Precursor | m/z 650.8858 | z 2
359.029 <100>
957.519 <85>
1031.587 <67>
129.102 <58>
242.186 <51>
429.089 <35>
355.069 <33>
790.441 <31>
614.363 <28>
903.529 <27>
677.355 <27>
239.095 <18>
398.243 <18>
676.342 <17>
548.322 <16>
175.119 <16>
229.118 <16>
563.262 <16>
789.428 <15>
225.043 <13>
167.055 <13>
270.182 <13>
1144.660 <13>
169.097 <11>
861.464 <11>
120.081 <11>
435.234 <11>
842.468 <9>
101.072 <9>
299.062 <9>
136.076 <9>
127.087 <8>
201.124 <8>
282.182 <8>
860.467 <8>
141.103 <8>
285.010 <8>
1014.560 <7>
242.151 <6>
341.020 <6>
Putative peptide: (cam)-VLQLLELPYR (75%) or other (25%)
What each peak is:
* 175.119 = y1
* 435.234 = y3
* 548.322 = y4
* 677.355 = y5
* 790.441 = y6
* 903.529 = y7
* 1031.587 = y8
* 1144.660 = y9
* 270.182 = b2
* 398.243 = b3
* 1014.560 = y8-NH3
* 129.102 = a1
* 242.186 = a2
* 242.151 = LQ internal
* 101.072 = imm Q
* 136.076 = imm Y

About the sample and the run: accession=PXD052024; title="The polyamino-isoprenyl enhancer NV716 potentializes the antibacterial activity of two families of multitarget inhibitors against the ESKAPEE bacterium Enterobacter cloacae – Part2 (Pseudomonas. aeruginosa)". The sample is from Pseudomonas aeruginosa BWHPSA046. Sample details: strain: PAO1; material: total cell lysate; extract: streptavidin enrichment of desthiobiotin-clicked proteins. Protease used: trypsin. Run on Q Exactive Plus. Charge deconvolution was applied to those fragments whose charge was readable.